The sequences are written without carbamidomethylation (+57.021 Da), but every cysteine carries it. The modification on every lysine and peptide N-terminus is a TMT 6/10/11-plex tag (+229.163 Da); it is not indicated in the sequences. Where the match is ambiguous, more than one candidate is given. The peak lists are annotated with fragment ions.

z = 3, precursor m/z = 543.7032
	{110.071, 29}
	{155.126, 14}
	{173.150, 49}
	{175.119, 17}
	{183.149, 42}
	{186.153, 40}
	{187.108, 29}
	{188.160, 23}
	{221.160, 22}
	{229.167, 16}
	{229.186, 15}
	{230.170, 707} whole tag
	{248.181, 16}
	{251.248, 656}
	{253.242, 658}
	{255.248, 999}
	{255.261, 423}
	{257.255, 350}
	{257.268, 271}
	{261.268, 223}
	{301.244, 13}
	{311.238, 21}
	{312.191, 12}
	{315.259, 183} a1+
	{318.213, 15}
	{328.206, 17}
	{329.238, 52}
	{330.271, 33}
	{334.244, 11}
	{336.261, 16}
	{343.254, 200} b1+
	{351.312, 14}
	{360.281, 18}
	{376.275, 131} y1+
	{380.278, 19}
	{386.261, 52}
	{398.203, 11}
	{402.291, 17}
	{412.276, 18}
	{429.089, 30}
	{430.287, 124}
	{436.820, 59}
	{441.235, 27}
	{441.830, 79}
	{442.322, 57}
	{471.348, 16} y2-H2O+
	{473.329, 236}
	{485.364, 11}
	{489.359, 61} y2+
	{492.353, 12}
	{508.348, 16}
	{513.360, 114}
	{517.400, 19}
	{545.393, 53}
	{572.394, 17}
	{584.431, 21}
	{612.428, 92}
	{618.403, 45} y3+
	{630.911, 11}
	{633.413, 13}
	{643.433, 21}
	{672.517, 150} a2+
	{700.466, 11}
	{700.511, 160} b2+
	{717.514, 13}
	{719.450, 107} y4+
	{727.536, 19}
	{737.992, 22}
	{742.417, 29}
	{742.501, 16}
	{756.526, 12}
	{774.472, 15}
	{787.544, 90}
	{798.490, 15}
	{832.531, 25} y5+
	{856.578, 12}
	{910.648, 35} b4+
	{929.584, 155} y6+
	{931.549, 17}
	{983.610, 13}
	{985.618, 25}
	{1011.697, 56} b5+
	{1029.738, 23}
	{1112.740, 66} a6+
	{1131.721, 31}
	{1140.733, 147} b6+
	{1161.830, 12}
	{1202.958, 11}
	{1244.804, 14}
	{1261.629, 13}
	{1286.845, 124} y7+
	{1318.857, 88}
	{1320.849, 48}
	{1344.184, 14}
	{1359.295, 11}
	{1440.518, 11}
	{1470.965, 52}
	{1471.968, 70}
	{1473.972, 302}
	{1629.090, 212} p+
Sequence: IKPITEIK, probability 99%
Calculated mass: 1628.0845 Da | Cleavages seen: 7 of 7 | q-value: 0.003 | Protein match: Fatty acid-binding protein, liver-type (A0A3Q2GN34) | Organism: Cyprinodon variegatus | Precursor neutral mass: 1628.088 Da | Termini: one end was not made by the enzyme | Order taken from the database: none

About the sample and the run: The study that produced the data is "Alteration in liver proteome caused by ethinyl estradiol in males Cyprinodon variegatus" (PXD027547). Species: Cyprinodon variegatus. Peptides were produced with trypsin as the protease. Mass spectrometer: LTQ Orbitrap Elite.